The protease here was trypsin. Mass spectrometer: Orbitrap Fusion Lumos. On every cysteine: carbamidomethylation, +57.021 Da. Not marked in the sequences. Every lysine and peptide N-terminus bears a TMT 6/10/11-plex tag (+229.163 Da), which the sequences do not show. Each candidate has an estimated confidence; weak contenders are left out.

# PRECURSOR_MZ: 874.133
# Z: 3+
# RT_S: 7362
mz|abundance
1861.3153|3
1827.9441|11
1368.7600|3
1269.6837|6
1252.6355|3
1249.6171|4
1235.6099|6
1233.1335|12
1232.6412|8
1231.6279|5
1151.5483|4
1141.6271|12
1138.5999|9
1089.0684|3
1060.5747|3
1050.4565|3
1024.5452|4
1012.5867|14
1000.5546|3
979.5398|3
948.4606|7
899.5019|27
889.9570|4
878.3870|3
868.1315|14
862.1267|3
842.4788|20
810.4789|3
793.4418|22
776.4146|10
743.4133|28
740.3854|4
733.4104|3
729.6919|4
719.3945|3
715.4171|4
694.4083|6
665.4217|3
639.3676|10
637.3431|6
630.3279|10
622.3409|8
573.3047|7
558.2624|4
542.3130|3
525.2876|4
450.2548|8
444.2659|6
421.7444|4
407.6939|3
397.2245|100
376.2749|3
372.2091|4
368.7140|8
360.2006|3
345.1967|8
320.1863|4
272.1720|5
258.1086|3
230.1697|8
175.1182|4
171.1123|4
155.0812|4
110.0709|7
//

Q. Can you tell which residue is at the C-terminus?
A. R, that is, arginine.

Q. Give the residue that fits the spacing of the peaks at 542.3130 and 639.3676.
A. That is a gap of 97.0546, so it matches proline (P) (residue mass 97.0528).

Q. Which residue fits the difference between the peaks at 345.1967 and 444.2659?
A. Spacing 99.0692 -> valine (V), residue mass 99.0684.

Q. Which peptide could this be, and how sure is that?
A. {"DVEGIVGLEQVSSLGDGPPGGPRR": "confident, 99%"}

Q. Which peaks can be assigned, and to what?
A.
ion	m/z
internal GP	155.0812
internal GI	171.1123
y(1)	175.1182
whole tag	230.1697
internal EQ	258.1086
y(6) 2+	320.1863
b(1)	345.1967
y(7)-NH3 2+	360.2006
y(7) 2+	368.7140
y(8) 2+	397.2245
b(2)	444.2659
y(5)-NH3	525.2876
y(5)	542.3130
b(3)	573.3047
y(6)-NH3	622.3409
b(4)	630.3279
y(6)	639.3676
a(5)	715.4171
y(7)-NH3	719.3945
y(15) 2+	740.3854
b(5)	743.4133
y(8)-NH3	776.4146
y(8)	793.4418
b(6)	842.4788
precursor-H2O 3+	868.1315
y(18) 2+	889.9570
b(7)	899.5019
y(10)-NH3	948.4606
b(8)	1012.5867
y(21) 2+	1024.5452
y(22) 2+	1089.0684
y(23) 2+	1138.5999
b(9)	1141.6271
y(13)-NH3	1235.6099
y(13)	1252.6355
b(10)	1269.6837
b(11)	1368.7600
b(16)	1827.9441

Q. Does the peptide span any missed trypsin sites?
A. 1 left uncut: after R23.

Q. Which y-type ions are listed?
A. y1, y5, y6, y7, y8, y13, y15, y18, y21, y22 and y23.

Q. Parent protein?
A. Myosin heavy chain 14 (MYH14, A0ABI8A7B1), residues 592 to 615.

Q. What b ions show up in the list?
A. b1, b2, b3, b4, b5, b6, b7, b8, b9, b10, b11 and b16.